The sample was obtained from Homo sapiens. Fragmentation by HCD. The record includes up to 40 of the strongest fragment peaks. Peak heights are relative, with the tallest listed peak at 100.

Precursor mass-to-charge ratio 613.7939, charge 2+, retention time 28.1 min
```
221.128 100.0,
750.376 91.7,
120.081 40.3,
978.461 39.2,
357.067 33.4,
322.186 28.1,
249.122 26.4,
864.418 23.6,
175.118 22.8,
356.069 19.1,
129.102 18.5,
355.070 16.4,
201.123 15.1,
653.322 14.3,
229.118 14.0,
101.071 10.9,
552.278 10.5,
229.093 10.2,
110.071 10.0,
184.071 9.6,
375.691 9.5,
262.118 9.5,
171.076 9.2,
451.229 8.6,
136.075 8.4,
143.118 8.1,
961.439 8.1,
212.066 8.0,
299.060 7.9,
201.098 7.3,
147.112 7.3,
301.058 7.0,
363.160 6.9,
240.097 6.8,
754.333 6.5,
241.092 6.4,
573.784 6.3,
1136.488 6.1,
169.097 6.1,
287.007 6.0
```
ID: TFNNPTTEFR (confident)
Elemental formula: C54H79N15O18
Theoretical neutral mass: 1225.5728 Da
Bond coverage: 8 of 9
Protein match: Protein ENL (MLLT1, Q03111)
Organism: Homo sapiens
Observed mass: 1225.573 Da
Residues the ladder does not order: T1-F2
Peak annotations: 221.128 -> a(2), 750.376 -> y(6), 120.081 -> F immonium, 978.461 -> y(8), 322.186 -> y(2), 249.122 -> b(2), 864.418 -> y(7), 175.118 -> y(1), 653.322 -> y(5), 552.278 -> y(4), 229.093 -> internal NN, 375.691 -> y(6)²⁺, 262.118 -> internal FN, 451.229 -> y(3), 961.439 -> y(8)-NH3, 201.098 -> internal NN-CO